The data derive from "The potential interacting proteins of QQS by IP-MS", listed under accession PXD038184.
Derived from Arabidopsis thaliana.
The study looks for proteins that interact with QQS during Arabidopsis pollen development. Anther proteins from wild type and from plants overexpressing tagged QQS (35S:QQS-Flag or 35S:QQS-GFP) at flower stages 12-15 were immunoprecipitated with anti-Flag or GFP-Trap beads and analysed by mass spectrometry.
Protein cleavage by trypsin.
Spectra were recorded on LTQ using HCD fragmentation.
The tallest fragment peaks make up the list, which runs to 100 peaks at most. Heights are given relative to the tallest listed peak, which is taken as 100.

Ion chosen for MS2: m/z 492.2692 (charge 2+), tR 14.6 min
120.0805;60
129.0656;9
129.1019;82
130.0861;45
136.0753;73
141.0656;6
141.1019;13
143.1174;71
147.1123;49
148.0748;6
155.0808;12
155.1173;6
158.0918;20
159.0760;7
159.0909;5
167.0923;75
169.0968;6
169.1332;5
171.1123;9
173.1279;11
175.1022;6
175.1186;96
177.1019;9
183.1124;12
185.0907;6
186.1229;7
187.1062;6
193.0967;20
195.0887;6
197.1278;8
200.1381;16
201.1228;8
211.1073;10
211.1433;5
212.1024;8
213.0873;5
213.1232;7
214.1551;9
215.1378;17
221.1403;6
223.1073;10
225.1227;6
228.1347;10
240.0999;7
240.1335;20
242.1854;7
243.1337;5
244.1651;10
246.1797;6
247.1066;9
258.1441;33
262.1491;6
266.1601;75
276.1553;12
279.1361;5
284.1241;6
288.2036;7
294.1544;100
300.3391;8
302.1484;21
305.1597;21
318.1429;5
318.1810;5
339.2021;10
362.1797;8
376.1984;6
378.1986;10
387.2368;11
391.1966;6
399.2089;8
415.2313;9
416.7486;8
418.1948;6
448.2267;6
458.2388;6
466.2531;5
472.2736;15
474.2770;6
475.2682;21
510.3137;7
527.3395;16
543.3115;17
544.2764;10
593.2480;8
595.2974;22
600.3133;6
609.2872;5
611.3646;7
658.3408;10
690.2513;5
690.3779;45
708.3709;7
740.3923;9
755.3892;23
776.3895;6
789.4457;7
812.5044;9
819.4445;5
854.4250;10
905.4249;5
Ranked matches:
1. H(+57.02)VPGFIEK [70%]
2. (+57.02)-HVPGFIEK [20%]
Neutral mass: 982.524 Da
What each peak is under the best match:
b2: 294.1544
y1-H2O: 129.1019
a1: 167.0923
a2: 266.1601
immonium F: 120.0805
y1: 147.1123
y6: 690.3779
y1-NH3: 130.0861
y2-H2O: 258.1441
b5: 595.2974
int PGF: 302.1484
y2: 276.1553
int PGFIE: 544.2764
int PGFI: 415.2313
b6: 708.3709
y7: 789.4457
b4: 448.2267
int GFI: 318.1810